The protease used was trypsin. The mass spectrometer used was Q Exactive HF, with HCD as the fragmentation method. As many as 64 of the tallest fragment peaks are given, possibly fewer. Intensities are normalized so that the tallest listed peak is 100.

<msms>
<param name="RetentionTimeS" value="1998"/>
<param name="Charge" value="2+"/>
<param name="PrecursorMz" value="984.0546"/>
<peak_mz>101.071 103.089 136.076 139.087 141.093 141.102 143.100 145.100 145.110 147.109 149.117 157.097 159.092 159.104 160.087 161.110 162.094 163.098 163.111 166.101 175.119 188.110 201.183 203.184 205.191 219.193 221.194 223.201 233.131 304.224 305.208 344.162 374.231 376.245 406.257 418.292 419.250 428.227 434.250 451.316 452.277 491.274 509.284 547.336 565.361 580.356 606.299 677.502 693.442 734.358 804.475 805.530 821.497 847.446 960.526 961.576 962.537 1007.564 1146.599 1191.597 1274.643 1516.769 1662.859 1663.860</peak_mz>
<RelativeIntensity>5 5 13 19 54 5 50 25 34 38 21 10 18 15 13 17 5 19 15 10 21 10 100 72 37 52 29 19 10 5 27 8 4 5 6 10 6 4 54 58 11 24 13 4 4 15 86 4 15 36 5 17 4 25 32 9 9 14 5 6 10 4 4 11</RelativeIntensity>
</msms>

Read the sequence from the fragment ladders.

Given a precursor m/z of 984.0546 and a charge of 2+, the neutral mass equals 1966.095 Da.

y ladder (C-terminus first), start = water + proton (19.018):
y1 451.316: +432.298 = K(+304.21)
y2 580.356: +129.040 = E
y3 693.442: +113.086 = L/I
y4 821.497: +128.055 = Q
y5 1007.564: +186.067 = W
From the final y ion to the full peptide (MH+): 959.54 = an unassigned stretch

b ions, from the N-terminus, starting at a proton (1.007):
b1 434.250: +433.243 = E with the terminal +304.21
b2 491.274: +57.024 = G
b3 606.299: +115.025 = a gap consistent with D
b4 734.358: +128.059 = Q
b5 847.446: +113.088 = L/I
b6 960.526: +113.080 = L/I
b7 1146.599: +186.073 = W
b8 1274.643: +128.044 = Q
b10 1516.769: +242.126 = a gap consistent with E + L/I
Remaining mass between the last b ion and MH+ - H2O: 432.32 = K(+304.21)

Partial sequence: (itraq8)-EG<115.025>QLLWQLEK(itraq8). I and L are not distinguished.

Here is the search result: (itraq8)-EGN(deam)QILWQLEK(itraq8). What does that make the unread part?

N(deam) weighs 115.027, for the gap of 115.025.
Its calculated mass is 1966.099 Da, and the precursor gives 1966.095.

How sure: 99%
Fragment ions: 101.071 is imm. Q, 159.092 is imm. W, 305.208 is cleaved tag, 406.257 is a1, 428.227 is int LWQ, 434.250 is b1, 451.316 is y1, 491.274 is b2, 580.356 is y2, 606.299 is b3, 693.442 is y3, 734.358 is b4, 804.475 is y4-NH3, 821.497 is y4, 847.446 is b5, 960.526 is b6, 1007.564 is y5, 1146.599 is b7, 1274.643 is b8, 1516.769 is b10